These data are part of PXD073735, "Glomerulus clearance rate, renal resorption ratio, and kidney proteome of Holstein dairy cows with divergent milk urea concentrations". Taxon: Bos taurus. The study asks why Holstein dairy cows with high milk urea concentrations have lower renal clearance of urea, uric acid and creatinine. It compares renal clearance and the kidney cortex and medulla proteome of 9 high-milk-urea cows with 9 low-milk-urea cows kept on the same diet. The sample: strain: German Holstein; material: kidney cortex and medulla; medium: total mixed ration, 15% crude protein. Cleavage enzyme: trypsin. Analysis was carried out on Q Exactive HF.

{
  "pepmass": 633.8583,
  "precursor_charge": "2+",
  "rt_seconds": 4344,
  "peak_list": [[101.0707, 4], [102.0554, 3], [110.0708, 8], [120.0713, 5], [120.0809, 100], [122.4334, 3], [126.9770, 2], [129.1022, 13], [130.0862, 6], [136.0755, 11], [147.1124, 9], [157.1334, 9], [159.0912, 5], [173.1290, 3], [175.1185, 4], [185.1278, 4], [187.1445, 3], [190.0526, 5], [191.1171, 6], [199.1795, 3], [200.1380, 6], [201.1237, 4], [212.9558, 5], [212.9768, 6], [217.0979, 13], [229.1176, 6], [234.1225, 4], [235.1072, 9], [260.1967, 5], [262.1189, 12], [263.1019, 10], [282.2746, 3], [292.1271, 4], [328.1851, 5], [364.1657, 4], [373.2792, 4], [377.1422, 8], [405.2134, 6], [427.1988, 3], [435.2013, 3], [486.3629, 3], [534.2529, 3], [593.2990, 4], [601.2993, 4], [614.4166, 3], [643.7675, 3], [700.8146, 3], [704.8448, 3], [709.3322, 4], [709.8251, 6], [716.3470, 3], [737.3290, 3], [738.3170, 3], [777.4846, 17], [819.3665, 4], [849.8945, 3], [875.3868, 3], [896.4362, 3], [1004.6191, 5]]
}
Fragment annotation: y1 = 147.1124, y2 = 260.1967, y3 = 373.2792, y4 = 486.3629, y5 = 614.4166, y6 = 777.4846, y8 = 1004.6191, b2 = 263.1019, b3 = 377.1422, y1-H2O = 129.1022, y1-NH3 = 130.0862, a2 = 235.1072, internal YQ = 292.1271, internal IYQ = 405.2134, imm(Q) = 101.0707, imm(F) = 120.0809, imm(Y) = 136.0755
Candidate: FDNIYQIILK
ID confidence: 99%
Modifications: none
Molecular formula: C61H95N13O16
Mass error: +0.1 ppm
Matched intensity: 54%
Cleavages seen: 8 of 9
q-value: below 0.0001
Source protein: E3 ubiquitin/ISG15 ligase TRIM25 (TRIM25, A6QLA8)
Taxon: Bos taurus